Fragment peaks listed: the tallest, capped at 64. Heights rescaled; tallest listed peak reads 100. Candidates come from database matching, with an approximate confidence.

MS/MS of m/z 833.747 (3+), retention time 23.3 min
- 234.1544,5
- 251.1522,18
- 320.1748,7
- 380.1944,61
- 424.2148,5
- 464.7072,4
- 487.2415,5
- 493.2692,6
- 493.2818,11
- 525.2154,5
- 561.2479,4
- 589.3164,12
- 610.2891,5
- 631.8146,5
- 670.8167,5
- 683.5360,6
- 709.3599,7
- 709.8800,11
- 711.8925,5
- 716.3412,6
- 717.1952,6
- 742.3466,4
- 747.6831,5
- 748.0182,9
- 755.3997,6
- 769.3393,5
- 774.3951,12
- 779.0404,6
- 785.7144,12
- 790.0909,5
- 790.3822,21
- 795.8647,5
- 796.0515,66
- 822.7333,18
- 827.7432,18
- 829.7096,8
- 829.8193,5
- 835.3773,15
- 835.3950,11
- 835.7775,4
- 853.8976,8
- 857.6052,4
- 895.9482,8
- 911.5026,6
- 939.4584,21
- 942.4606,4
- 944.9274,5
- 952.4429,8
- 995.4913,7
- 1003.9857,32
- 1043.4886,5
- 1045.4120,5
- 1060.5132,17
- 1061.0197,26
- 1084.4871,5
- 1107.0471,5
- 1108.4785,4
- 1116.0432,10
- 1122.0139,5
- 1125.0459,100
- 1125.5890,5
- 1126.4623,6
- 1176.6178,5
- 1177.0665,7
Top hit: IHELESENELEQHRHQETLK
Estimated probability: 99%
Competing matches: -
Modified residues: none
Molecular formula: C105H167N33O38
Calculated monoisotopic mass: 2498.2150 Da
Explained intensity: 61%
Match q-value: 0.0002
Neutral mass: 2498.219 Da
Order taken from the database: E7-N8, L10-E11, Q12-H13, H15-L19
Fragment assignments: {"y18(2+)": 1125.0459, "y19(3+)": 796.0515, "b3": 380.1944, "y16(2+)": 1003.9857, "y17(2+) iso1": 1061.0197, "y15(2+)": 939.4584, "p-H2O(3+)": 827.7432, "b2": 251.1522, "y17(2+)": 1060.5132, "y12(2+)": 774.3951, "y11(2+)": 709.8800, "b4": 493.2818, "y18-H2O(2+)": 1116.0432, "b8": 952.4429, "y14(2+)": 895.9482, "b19(2+)": 1177.0665, "b6": 709.3599, "y6": 755.3997, "y7": 911.5026, "y9": 1176.6178}

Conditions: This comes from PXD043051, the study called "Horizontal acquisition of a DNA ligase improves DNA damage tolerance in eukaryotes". Source species: Adineta vaga. Conditions of this sample: material: whole animal soluble protein extract. The peptides result from digestion with trypsin. The mass spectrometer used for acquisition was timsTOF Pro.